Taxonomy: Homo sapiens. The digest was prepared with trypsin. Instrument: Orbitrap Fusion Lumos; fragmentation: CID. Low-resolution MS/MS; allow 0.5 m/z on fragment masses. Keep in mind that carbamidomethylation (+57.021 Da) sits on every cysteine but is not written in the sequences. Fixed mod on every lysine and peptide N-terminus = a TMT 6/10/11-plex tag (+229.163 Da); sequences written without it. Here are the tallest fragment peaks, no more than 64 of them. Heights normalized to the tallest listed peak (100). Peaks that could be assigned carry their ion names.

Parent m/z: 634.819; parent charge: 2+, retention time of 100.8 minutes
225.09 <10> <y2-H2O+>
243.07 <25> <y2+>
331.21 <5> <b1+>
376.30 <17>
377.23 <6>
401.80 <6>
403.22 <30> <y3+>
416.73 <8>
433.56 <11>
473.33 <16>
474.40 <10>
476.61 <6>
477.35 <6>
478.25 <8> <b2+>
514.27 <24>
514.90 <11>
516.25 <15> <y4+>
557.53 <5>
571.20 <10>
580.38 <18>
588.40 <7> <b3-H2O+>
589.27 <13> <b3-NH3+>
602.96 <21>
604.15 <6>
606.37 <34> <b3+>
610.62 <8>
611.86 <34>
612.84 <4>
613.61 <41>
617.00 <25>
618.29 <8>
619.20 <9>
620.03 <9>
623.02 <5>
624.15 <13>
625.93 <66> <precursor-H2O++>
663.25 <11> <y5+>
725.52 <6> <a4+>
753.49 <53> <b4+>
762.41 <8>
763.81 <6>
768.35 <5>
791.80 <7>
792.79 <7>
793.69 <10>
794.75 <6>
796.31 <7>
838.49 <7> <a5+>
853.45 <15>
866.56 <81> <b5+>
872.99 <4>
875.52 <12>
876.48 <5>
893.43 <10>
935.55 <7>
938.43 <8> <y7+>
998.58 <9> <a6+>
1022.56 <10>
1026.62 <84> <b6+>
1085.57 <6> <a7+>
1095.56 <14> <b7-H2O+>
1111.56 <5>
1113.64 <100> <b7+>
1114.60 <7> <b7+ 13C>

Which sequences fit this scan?
TFQFLCSH (prob. 0.99)

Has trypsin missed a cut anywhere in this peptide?
No, none.

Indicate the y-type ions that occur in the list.
y2, y3, y4, y5 and y7.